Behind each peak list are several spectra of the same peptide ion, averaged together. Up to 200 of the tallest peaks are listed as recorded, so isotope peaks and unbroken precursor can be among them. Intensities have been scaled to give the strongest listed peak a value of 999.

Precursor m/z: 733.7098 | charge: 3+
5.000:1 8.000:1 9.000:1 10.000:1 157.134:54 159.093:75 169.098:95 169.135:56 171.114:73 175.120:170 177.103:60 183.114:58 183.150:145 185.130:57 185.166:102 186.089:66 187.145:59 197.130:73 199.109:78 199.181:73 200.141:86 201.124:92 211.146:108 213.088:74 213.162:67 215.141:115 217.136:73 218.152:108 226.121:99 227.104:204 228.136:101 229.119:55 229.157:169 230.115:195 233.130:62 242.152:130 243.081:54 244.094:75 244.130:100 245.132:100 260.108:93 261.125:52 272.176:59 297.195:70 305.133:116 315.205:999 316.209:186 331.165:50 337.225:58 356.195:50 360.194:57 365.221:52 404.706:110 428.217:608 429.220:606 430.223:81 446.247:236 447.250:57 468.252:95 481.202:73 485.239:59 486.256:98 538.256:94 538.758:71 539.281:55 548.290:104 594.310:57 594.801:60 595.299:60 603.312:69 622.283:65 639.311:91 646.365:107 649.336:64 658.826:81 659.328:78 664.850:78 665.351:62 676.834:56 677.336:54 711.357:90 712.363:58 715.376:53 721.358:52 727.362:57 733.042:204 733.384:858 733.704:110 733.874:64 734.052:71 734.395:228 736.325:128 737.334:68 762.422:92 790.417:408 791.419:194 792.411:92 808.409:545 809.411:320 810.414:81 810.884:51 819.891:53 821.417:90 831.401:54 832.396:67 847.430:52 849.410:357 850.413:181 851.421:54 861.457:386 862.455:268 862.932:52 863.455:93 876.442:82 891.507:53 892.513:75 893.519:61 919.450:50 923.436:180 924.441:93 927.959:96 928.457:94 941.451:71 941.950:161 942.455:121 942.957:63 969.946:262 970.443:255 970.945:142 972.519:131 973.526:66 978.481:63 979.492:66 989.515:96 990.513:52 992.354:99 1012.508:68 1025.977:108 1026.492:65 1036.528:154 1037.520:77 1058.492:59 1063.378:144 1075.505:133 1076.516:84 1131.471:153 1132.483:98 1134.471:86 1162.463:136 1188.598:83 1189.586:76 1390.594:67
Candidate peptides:
1. AGLNEIN[Methylthio]LPELQAGSSIMPAK (prob. 99%)
Formula: C94H159N25O31S2
Calculated monoisotopic mass: 2198.1075 Da
Source protein: Aspartate ammonia-lyase (aspA, P0AC38)
Location: 307-327
Taxon: Escherichia coli
Marked peaks:
  315.205 y3
  429.220 int. SIMP
  790.417 y8
  861.457 y9
  862.455 y9 isotope
  446.247 y4
  791.419 y8 isotope
  316.209 y3 isotope
  242.152 b3
  218.152 y2
  646.365 y6
  486.256 y10-H2O 2+
  989.515 y10
  468.252 int. PELQ
  863.455 y9 2nd isotope
  201.124 y2-NH3
  792.411 y15-H2O 2+
  200.141 y2-H2O
  430.223 int. SIMP isotope
  664.850 y13 2+
  297.195 y3-H2O
  979.492 y18 2+
  665.351 y13 2+ isotope
  485.239 b5
  447.250 y4 isotope
  539.281 int. PELQA
  990.513 y10 isotope
  356.195 b4

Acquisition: Sample organism: Escherichia coli. The peptide ions were fragmented by HCD.